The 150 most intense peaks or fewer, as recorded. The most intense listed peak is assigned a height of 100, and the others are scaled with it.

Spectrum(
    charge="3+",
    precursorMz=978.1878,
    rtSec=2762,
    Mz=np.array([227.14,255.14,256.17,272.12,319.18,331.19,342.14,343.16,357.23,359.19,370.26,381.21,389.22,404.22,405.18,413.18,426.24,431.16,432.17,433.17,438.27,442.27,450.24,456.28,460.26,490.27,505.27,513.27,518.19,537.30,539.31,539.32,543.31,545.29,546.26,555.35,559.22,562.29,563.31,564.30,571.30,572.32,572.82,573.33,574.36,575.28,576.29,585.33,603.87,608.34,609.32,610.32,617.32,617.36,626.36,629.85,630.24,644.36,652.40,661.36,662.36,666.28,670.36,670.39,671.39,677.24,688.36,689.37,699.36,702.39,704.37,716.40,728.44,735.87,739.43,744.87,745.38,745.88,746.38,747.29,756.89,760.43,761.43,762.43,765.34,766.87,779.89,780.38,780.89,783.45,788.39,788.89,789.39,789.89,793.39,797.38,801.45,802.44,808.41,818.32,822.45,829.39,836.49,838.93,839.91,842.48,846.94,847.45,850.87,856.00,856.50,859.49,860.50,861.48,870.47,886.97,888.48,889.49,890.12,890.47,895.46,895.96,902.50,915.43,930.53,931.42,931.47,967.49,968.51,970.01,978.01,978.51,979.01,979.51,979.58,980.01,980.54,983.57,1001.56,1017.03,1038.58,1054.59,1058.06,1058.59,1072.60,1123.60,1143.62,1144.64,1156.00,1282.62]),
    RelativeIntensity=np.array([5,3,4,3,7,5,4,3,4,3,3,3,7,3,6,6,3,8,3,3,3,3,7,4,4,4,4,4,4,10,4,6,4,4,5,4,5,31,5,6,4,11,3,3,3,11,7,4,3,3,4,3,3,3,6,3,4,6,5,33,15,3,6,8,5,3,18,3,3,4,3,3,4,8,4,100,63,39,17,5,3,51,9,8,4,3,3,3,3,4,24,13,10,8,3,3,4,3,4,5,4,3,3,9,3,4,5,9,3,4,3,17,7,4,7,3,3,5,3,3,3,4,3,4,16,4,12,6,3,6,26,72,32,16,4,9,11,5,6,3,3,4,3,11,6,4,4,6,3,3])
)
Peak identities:
404.22	y3+ +TQR
505.27	y4+ +T
562.29	y5+ +G
661.36	y6+ +V
331.19	y6++
760.43	y7+ +V
859.49	y8+ +V
930.53	y9+ +A
1058.59	y11+ +GA
744.87	y15++
788.39	y16++ +S
838.93	y17++ +T
895.46	y18++ +L
389.22	b4+
460.26	b5+ +A
575.28	b6+ +D
688.36	b7+ +I
801.45	b8+ +L
888.48	b9+ +S
1001.56	b10+ +L
1072.60	b11+ +A
1143.62	b12+ +A
842.48	y8-NH3+
735.87	y15-H2O++
779.89	y16-NH3++
1058.06	y22-NH3++
670.36	b7-H2O+
783.45	b8-H2O+
870.47	b9-H2O+
983.57	b10-H2O+
1054.59	b11-H2O+
359.19	int. VGTT
405.18	int. FAAD
431.16	int. PGEM(+15.99)
559.22	int. PGEM(+15.99)GA
576.29	b6+ 13C
662.36	y6+ 13C
689.37	b7+ 13C
745.38	y15++ 13C
745.88	y15++ 13C2
746.38	y15++ 13C3
761.43	y7+ 13C
762.43	y7+ 13C2
788.89	y16++ 13C
789.39	y16++ 13C2
789.89	y16++ 13C3
802.44	b8+ 13C
860.50	y8+ 13C
895.96	y18++ 13C
Leading candidate: VAFAADILSLAALTSPGEM(+15.99)GAAVVVGTTQR [0.99]
Chemical formula: C128H214N34O42S | Precursor mass error: +1.4 ppm | Matched intensity: 53% | Bonds covered: 20 of 29 | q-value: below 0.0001 | Neutral mass: 2931.542 Da | Stretches of unproven order: V1-A4, P16-M19, G20-A21, T28-R30

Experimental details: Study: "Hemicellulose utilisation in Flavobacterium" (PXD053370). The sample was obtained from Flavobacterium sp. F52. Recorded for this sample: strain: DSM2064 (UW101); material: whole cells; medium: minimal A medium with glucose. Digested with trypsin. Instrument of acquisition: Orbitrap Fusion.